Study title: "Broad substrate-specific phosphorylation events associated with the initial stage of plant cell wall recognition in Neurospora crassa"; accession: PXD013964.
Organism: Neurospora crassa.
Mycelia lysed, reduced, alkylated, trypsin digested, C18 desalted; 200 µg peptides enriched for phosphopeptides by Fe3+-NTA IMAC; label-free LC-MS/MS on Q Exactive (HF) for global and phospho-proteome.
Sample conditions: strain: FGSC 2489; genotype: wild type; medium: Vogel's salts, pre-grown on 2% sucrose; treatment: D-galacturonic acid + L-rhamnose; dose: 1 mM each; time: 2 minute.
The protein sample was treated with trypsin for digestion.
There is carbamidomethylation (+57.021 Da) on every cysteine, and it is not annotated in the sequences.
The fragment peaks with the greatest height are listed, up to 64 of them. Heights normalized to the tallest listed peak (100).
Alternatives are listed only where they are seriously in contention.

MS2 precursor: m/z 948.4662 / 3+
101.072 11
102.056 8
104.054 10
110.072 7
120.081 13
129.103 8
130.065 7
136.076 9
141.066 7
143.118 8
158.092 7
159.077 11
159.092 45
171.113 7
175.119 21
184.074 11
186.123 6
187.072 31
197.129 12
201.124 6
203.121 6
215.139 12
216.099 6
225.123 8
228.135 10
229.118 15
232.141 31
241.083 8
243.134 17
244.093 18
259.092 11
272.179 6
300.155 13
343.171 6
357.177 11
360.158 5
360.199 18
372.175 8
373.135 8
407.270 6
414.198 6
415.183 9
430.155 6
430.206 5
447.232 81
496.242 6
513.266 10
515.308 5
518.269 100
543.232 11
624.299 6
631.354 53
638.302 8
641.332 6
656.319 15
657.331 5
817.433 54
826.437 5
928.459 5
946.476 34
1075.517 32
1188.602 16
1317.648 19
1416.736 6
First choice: GEIDAGIGLENVQMVELEEWLASQGR
How sure: firm
Chemical formula: C122H195N33O43S | Theoretical neutral mass: 2842.3807 Da | Precursor mass error: -1.4 ppm | Explained intensity: 82% | From protein: 4-amino-5-hydroxymethyl-2-methylpyrimidine phosphate synthase (nmt-1, A7UXC1) | Precursor neutral mass: 2842.377 Da
Peak annotations: 518.269 (y(5)) | 447.232 (y(4)) | 817.433 (y(7)) | 631.354 (y(6)) | 159.092 (imm. W) | 946.476 (y(8)) | 1075.517 (y(9)) | 232.141 (y(2)) | 187.072 (b(2)) | 175.119 (y(1)) | 1317.648 (y(11)) | 244.093 (internal-EN) | 360.199 (y(3)) | 243.134 (internal-EI) | 1188.602 (y(10)) | 229.118 (internal-ID) | 656.319 (b(7)) | 300.155 (b(3)) | 215.139 (internal-EI-CO) | 101.072 (imm. Q) | 259.092 (internal-EE) | 357.177 (internal-LEN) | 159.077 (a(2)) | 104.054 (imm. M) | 228.135 (internal-VQ) | 415.183 (b(4)) | 102.056 (imm. E) | 225.123 (internal-EI-H2O) | 143.118 (internal-GI-CO) | 241.083 (internal-EE-H2O) | 372.175 (internal-ELE) | 171.113 (internal-GI) | 158.092 (y(1)-NH3) | 216.099 (internal-SQ) | 343.171 (y(3)-NH3) | 414.198 (internal-GLEN) | 201.124 (internal-ID-CO) | 360.158 (internal-MVE) | 826.437 (b(9)) | 430.206 (y(4)-NH3) | 928.459 (y(8)-H2O)